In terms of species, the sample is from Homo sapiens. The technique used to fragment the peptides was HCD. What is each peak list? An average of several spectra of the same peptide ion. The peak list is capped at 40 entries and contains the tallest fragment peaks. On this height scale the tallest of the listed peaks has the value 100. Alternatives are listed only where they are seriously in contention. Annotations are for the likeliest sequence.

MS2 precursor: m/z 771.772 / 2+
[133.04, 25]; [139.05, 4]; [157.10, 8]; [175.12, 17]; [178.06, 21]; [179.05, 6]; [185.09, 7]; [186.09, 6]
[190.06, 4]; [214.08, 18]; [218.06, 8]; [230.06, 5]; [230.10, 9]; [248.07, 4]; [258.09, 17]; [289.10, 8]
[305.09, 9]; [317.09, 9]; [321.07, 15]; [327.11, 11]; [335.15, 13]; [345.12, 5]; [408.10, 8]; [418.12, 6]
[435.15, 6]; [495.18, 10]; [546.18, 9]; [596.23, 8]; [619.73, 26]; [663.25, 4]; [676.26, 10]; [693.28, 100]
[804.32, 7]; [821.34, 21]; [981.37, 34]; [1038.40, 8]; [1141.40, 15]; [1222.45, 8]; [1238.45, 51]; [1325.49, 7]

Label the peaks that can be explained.
y1 +R at 175.12; y2 +C(cam) at 335.15; y3 +C(cam) at 495.18; y4 +T at 596.23; y5 +P at 693.28; y6 +Q at 821.34; y7 +C(cam) at 981.37; y8 +G at 1038.40; b2 +C(cam)C(cam) at 321.07; b3 +S at 408.10; y5-NH3 at 676.26; y6-NH3 at 804.32; a1 at 133.04; int. SP-CO at 157.10; int. SP at 185.09; int. GC(cam)-CO at 190.06; int. GC(cam) at 218.06; int. C(cam)S-H2O at 230.06; int. C(cam)S at 248.07; int. C(cam)Q at 289.10; int. C(cam)SP-H2O at 327.11; int. C(cam)SP at 345.12

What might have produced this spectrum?
C(cam)C(cam)SPGC(cam)QPTC(cam)C(cam)R
How sure: confident

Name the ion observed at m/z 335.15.
m/z 335.15 is y2: the last 2 residues (CR), charge 1+.

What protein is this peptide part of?
Keratin-associated protein 9-6 (KRTAP9-6, A8MVA2), residues 4 to 15.

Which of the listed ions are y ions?
y1, y2, y3, y4, y5, y6, y7 and y8.

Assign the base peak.
The annotation at m/z 693.28 is y5, which stands for the last 5 residues (PTCCR), charge 1+.